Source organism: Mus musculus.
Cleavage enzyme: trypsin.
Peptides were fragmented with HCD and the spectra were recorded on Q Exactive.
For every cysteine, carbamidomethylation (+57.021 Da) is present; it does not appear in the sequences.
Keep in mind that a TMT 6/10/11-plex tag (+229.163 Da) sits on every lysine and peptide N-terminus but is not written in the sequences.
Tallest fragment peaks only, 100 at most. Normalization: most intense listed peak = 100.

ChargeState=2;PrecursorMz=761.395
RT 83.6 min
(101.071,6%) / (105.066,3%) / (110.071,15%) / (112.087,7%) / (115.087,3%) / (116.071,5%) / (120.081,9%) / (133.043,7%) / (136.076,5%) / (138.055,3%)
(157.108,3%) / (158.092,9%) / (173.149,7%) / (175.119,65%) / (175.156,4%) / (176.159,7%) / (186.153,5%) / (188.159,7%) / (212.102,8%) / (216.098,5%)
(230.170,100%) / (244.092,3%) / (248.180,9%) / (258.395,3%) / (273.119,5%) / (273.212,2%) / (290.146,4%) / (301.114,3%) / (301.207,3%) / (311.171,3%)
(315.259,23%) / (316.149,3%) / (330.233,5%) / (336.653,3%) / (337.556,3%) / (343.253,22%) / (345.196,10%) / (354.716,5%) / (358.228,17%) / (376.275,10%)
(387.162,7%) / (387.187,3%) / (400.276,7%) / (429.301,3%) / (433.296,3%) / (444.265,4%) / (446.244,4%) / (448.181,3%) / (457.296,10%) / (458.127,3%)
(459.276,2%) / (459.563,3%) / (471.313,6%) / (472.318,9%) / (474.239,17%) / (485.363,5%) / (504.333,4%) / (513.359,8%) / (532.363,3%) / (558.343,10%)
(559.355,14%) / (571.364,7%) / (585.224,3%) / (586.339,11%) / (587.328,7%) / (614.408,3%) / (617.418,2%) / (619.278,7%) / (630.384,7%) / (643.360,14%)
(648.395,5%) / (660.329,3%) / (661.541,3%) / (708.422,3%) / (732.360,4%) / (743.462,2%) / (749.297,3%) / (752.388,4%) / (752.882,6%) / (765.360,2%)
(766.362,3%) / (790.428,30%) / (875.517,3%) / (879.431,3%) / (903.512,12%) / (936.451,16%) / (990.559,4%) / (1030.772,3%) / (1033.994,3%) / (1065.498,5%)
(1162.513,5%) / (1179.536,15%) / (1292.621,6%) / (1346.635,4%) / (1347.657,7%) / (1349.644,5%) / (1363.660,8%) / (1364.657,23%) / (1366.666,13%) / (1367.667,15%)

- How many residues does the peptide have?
  Residue count: 11.

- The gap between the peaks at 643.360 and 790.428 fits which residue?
  It works out to 147.068, which fits phenylalanine (F) (residue mass 147.068).

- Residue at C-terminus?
  Arginine [R].

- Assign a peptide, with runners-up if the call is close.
  LNEGFISQNDR
Posterior probability: 99%

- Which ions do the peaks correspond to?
  - Q immonium, 101.071
- R-NH3 immonium, 112.087
- F immonium, 120.081
- y1-H2O, 157.108
- y1-NH3, 158.092
- y1, 175.119
- tag ion, 230.170
- y2-NH3, 273.119
- y2, 290.146
- int. NEG, 301.114
- a1, 315.259
- b1, 343.253
- y3-NH3, 387.162
- a2, 429.301
- int. NEGF, 448.181
- b2, 457.296
- a3, 558.343
- b3, 586.339
- y5, 619.278
- b4, 643.360
- y6, 732.360
- parent-H2O++, 752.388
- parent-NH3++, 752.882
- b5, 790.428
- a6, 875.517
- y7, 879.431
- b6, 903.512
- y8, 936.451
- y9, 1065.498
- y10-NH3, 1162.513
- y10, 1179.536

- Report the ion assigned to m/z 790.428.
  The signal at m/z 790.428 is annotated b5: the first 5 residues (LNEGF), charge 1+.

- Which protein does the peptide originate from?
  Inositol 1,4,5-trisphosphate-gated calcium channel ITPR3 (Itpr3, P70227), residues 459 to 469.

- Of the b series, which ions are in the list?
  b1, b2, b3, b4, b5 and b6.